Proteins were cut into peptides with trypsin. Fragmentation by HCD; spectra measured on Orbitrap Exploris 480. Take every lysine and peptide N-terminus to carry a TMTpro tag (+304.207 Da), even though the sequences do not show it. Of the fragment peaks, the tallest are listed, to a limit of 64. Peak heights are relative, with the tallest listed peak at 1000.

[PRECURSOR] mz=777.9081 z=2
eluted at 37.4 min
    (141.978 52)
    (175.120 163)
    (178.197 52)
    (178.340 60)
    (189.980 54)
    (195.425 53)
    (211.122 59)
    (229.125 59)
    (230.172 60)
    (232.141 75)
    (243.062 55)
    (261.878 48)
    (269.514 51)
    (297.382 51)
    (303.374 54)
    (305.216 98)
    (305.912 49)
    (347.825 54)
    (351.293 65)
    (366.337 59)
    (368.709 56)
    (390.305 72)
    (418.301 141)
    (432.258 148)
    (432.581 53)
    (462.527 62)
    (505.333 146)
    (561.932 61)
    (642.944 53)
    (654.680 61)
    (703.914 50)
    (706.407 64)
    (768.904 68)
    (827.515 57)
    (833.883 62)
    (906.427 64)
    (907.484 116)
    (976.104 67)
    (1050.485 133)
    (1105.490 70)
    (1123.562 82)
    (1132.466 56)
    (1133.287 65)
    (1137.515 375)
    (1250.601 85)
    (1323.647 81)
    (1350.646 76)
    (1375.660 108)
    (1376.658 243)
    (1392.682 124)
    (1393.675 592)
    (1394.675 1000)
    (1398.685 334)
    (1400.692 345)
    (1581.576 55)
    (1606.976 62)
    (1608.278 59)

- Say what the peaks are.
  y1 = 175.120 | y2 = 232.141 | intact tag = 305.216 | a1 = 390.305 | b1 = 418.301 | y4 = 432.258 | b2 = 505.333 | b5 = 706.407 | prec-H2O++ = 768.904 | y10 = 906.427 | b8 = 907.484 | y12 = 1050.485 | b10 = 1123.562 | y13 = 1137.515

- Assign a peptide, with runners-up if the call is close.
  LSSGGGGSSETVGR
Confidence in the match: firm, 99%

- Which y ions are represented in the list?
  y1, y2, y4, y10, y12 and y13.

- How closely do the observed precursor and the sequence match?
  Calculation gives m/z 777.9058, hence an error of +3.0 ppm.